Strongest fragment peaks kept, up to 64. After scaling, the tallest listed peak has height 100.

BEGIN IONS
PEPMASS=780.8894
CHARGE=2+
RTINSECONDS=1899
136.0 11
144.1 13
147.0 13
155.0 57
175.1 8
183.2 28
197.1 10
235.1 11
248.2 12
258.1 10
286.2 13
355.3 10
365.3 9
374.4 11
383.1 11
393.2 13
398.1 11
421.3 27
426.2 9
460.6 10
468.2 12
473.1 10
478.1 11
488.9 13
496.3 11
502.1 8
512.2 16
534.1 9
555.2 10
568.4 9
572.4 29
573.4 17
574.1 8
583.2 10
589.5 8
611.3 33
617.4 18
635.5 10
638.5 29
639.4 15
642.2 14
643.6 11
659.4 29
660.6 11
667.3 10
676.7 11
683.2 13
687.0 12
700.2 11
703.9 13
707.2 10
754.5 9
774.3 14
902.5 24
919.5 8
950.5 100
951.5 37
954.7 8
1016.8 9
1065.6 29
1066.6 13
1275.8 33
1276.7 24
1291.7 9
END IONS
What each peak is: 147.0 -> y1+ +K; 374.4 -> y3+ +NL; 572.4 -> y5+ +PT; 774.3 -> y7+ +DS; 902.5 -> y8+ +Q; 1065.6 -> y9+ +Y; 1275.8 -> y11+ +PI; 638.5 -> y11++; 703.9 -> y12++ +M; 155.0 -> b2+ +PG; 286.2 -> b3+ +M; 383.1 -> b4+ +P; 496.3 -> b5+ +I; 365.3 -> b4-H2O+; 258.1 -> a3+; 355.3 -> a4+; 659.4 -> b6+ or y6+; 136.0 -> imm(Y); 1066.6 -> y9+ iso1; 1276.7 -> y11+ iso1
Peptide matches:
* PGMPIYQDSPTNLK (0.99)
PTMs: none
Elemental formula: C69H109N17O22S
Intensity explained: 38%
Bond coverage: 9 of 13
Measured neutral mass: 1559.764 Da
Residues whose order the peaks leave open: P1-G2, D8-S9, P10-T11, N12-L13

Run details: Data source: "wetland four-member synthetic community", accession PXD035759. Sample conditions: organism: Ruminiclostridium cellulolyticum + Desulfovibrio vulgaris + Methanospirillum hungatei + Methanosaeta concilii; strain: H10 + Hildenborough + JF-1 + GP6; material: cells (quad-culture cell pellet); medium: modified VM medium with 10 g/L cellulose. Proteins were digested with trypsin. Peptides were fragmented with HCD and the spectra were recorded on LTQ Orbitrap Elite. Low-resolution MS/MS; allow 0.5 m/z on fragment masses.